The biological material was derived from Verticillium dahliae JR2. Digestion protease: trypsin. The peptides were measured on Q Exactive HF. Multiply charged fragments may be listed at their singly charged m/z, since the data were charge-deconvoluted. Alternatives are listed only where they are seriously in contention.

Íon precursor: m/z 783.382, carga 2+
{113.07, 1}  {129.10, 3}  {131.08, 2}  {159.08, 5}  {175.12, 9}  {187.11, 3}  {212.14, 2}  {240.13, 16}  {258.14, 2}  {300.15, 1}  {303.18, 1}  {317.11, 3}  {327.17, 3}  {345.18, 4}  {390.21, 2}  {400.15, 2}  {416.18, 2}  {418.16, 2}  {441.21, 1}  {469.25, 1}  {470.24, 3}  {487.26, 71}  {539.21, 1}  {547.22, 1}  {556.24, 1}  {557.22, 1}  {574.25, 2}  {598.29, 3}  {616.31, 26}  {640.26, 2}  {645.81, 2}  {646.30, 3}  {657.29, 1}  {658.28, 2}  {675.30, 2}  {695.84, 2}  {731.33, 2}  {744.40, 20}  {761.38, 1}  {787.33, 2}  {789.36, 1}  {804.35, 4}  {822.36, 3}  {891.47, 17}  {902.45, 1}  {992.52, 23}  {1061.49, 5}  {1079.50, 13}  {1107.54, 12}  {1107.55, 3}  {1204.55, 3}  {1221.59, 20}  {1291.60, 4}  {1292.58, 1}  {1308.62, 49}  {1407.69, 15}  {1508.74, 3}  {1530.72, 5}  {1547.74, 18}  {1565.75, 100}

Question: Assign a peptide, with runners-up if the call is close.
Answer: GTVSNDTFKEPSQR - 0.99

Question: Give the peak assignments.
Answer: 175.12 is y1 | 303.18 is y2 | 390.21 is y3 | 487.26 is y4 | 616.31 is y5 | 744.40 is y6 | 891.47 is y7 | 992.52 is y8 | 1107.54 is y9 | 1221.59 is y10 | 1308.62 is y11 | 1407.69 is y12 | 1508.74 is y13 | 159.08 is b2 | 258.14 is b3 | 345.18 is b4 | 574.25 is b6 | 675.30 is b7 | 822.36 is b8 | 1079.50 is b10 | 469.25 is y4-H2O | 470.24 is y4-NH3 | 598.29 is y5-H2O | 1204.55 is y10-NH3 | 1291.60 is y11-NH3 | 645.81 is y11-H2O++ | 646.30 is y11-NH3++ | 695.84 is y12-NH3++ | 240.13 is b3-H2O | 327.17 is b4-H2O | 441.21 is b5-H2O | 556.24 is b6-H2O | 557.22 is b6-NH3 | 657.29 is b7-H2O | 804.35 is b8-H2O | 1061.49 is b10-H2O | 131.08 is a2 | 1565.75 is precursor | 187.11 is internal VS | 317.11 is internal SND | 416.18 is internal VSND | 418.16 is internal SNDT

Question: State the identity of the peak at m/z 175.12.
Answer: m/z 175.12 represents y1, namely the last residue (R), charge 1+.

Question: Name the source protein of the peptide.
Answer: 60S ribosomal protein L27 (BJF96_g5048, A0A2J8EWI2), residues 93 to 106.

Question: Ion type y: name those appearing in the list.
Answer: y1, y2, y3, y4, y5, y6, y7, y8, y9, y10, y11, y12 and y13.

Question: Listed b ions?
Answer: b2, b3, b4, b6, b7, b8 and b10.